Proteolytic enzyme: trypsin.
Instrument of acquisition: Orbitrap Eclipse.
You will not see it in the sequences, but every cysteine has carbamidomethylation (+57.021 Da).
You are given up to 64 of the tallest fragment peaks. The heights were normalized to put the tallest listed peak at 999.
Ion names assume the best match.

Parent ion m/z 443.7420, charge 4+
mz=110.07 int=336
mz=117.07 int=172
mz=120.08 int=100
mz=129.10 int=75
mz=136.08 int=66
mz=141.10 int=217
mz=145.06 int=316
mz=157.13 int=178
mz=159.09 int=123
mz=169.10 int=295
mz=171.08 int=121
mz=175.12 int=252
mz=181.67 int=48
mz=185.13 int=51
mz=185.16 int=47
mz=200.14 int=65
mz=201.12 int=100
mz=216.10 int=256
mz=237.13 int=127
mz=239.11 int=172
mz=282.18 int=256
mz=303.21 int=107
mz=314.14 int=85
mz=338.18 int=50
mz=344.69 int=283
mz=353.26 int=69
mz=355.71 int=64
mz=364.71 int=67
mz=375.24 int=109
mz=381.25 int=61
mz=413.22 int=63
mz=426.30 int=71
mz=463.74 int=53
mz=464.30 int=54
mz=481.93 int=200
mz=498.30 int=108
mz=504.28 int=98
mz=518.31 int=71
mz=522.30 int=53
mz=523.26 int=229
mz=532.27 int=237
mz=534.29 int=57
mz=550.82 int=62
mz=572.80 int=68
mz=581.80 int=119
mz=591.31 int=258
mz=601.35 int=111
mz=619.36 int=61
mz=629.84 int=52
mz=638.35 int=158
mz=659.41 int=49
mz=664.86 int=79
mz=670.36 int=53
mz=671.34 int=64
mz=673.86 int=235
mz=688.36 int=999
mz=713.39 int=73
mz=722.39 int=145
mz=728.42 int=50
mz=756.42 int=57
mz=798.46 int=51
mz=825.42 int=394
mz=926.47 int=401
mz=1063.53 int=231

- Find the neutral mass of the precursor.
  1770.939 Da, obtained as 4 × (m/z − 1.00728).

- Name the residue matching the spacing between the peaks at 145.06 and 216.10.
  The gap equals 71.04 and corresponds to alanine (A), which has a residue mass of 71.04.

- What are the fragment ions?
  175.12 y1+ | 375.24 y3+ | 504.28 y4+ | 591.31 y5+ | 688.36 y6+ | 344.69 y6++ | 825.42 y7+ | 413.22 y7++ | 926.47 y8+ | 463.74 y8++ | 1063.53 y9+ | 532.27 y9++ | 581.80 y10++ | 638.35 y11++ | 673.86 y12++ | 722.39 y13++ | 481.93 y13+++ | 145.06 b2+ | 216.10 b3+ | 670.36 y6-H2O+ | 671.34 y6-NH3+ | 523.26 y9-H2O++ | 572.80 y10-H2O++ | 629.84 y11-NH3++ | 664.86 y12-H2O++ | 713.39 y13-H2O++ | 117.07 a2+ | 141.10 internal PA-CO | 157.13 internal AL-CO | 169.10 internal PA | 185.13 internal AL | 201.12 internal TV | 237.13 internal VH | 239.11 internal HT | 282.18 internal ALP | 314.14 internal PSE | 338.18 internal VHT | 381.25 internal PALV | 518.31 internal PALVH | 619.36 internal PALVHT | 110.07 imm(H)

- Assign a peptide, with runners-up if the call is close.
  SGALPALVHTHPSETVR
Match probability: 99%

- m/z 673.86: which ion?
  Assignment for m/z 673.86: y12++, i.e. the last 12 residues (ALVHTHPSETVR), charge 2+.